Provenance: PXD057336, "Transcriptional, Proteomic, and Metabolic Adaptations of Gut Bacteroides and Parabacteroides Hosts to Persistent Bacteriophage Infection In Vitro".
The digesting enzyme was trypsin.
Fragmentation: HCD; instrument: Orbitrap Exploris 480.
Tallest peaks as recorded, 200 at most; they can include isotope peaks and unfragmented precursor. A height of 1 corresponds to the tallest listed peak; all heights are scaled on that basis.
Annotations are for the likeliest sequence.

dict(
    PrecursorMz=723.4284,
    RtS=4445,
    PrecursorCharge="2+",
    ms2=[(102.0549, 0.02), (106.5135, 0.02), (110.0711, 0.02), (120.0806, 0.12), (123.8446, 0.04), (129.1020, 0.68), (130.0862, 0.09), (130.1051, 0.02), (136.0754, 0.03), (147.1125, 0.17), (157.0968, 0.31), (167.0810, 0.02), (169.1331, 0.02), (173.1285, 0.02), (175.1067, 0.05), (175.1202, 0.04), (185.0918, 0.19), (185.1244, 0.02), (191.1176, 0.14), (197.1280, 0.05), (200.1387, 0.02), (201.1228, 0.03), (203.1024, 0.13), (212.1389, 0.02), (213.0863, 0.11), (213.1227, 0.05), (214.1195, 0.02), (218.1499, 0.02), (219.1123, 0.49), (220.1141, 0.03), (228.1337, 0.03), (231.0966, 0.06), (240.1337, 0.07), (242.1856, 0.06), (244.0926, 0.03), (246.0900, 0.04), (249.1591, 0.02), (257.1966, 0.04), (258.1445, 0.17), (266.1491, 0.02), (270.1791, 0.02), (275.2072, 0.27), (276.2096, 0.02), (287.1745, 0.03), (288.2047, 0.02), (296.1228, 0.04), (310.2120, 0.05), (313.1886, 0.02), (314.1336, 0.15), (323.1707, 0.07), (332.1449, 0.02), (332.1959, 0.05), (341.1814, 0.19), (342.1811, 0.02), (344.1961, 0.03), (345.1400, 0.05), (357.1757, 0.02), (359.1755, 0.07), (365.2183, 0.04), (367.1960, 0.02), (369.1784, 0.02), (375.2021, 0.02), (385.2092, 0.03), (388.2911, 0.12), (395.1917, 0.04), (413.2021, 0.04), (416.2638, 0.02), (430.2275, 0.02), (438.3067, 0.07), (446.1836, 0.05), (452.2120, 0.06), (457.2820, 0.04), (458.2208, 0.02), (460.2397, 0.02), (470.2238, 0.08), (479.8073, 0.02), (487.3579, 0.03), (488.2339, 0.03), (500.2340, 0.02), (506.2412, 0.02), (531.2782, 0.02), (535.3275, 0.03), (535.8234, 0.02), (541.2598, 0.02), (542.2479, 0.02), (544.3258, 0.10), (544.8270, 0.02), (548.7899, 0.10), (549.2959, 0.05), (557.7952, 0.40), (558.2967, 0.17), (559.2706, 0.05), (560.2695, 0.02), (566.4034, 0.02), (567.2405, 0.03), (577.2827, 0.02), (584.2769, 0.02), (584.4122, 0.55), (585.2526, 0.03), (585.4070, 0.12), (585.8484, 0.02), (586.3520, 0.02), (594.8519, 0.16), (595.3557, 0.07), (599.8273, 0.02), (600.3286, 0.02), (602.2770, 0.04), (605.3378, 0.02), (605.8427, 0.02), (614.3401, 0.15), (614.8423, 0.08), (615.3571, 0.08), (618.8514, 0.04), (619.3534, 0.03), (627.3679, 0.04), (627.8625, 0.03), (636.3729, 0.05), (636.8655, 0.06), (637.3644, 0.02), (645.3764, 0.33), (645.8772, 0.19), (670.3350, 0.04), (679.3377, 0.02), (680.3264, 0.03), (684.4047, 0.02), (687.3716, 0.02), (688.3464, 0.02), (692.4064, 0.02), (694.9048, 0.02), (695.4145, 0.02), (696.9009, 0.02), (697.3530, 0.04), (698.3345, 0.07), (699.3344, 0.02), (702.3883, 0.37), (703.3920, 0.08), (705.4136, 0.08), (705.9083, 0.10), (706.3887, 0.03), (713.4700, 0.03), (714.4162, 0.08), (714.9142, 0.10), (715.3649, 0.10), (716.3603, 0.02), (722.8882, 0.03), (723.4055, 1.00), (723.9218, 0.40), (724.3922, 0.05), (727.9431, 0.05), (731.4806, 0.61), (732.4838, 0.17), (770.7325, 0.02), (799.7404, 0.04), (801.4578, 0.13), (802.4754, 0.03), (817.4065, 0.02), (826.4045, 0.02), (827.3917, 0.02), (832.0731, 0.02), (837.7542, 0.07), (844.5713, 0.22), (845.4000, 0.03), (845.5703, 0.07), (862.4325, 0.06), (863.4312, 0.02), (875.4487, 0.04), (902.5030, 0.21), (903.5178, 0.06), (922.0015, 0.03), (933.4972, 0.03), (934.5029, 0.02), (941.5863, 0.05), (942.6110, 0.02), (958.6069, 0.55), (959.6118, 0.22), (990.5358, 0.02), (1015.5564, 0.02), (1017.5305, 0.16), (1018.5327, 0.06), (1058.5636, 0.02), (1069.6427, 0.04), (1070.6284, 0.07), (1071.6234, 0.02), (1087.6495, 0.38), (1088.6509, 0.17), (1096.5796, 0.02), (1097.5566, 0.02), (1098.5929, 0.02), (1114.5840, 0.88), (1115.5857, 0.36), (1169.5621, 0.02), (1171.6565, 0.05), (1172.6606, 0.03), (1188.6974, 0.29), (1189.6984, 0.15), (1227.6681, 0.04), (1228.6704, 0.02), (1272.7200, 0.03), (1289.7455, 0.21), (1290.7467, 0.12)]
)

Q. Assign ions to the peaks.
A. imm. E at 102.05, imm. F at 120.08, a2 at 129.10, y1-NH3 at 130.09, a2 isotope at 130.11, y1 at 147.11, b2 at 157.10, int PV-CO at 169.13, int VT-CO at 173.13, int TT-CO at 175.11, int TT-H2O at 185.09, int PV at 197.13, int NI-CO at 200.14, int VT at 201.12, int TT at 203.10, int TE-H2O at 213.09, int NI at 228.13, int TE at 231.10, b3-H2O at 240.13, int IK at 242.19, int EN at 244.09, y2-H2O at 257.20, b3 at 258.14, y2 at 275.21, y2 isotope at 276.21, int PVI at 310.21, int TTE-H2O at 314.13, int TTE at 332.14, b4-H2O at 341.18, b4-H2O isotope at 342.18, int FPV at 344.20, int TEN at 345.14, int ENI at 357.18, int NIF at 375.20, y3 at 388.29, int PVIK at 438.31, int IFPV at 457.28, int TENI at 458.22, a5 at 460.24, b5-H2O at 470.22, y8²⁺ at 479.81, y4 at 487.36, b5 at 488.23, y9-H2O²⁺ at 535.33, y9²⁺ at 544.33, y9²⁺ isotope at 544.83, y5 at 584.41, b6-NH3 at 585.25, y10-H2O²⁺ at 585.85, y10-H2O²⁺ isotope at 586.35, y10²⁺ at 594.85, y10²⁺ isotope at 595.36, b6 at 602.28, y11-H2O²⁺ at 636.37, y11-NH3²⁺ at 636.87, y11-NH3²⁺ isotope at 637.36, y11²⁺ at 645.38, y11²⁺ isotope at 645.88, y12²⁺ at 694.90, b7-H2O at 697.35, b7-NH3 at 698.33, b7-NH3 isotope at 699.33, prec-H2O²⁺ at 714.42, prec-NH3²⁺ at 714.91, b7 at 715.36, y6 at 731.48, y6 isotope at 732.48, y7 at 844.57, b8-NH3 at 845.40, y7 isotope at 845.57, b8 at 862.43, b8 isotope at 863.43, y8-NH3 at 941.59, y8 at 958.61, y8 isotope at 959.61, y9-H2O at 1069.64, y9-NH3 at 1070.63, y9-NH3 isotope at 1071.62, y9 at 1087.65, y9 isotope at 1088.65, y10 at 1188.70, y10 isotope at 1189.70, y11-NH3 at 1272.72, y11 at 1289.75, y11 isotope at 1290.75

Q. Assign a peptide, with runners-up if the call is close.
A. {"GVTTENIFPVIKK": 0.90}

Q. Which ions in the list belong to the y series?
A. y1, y2, y3, y4, y5, y6, y7, y8, y9, y10, y11 and y12.

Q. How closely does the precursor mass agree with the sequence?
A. Calc. m/z 723.4218, error +9.2 ppm.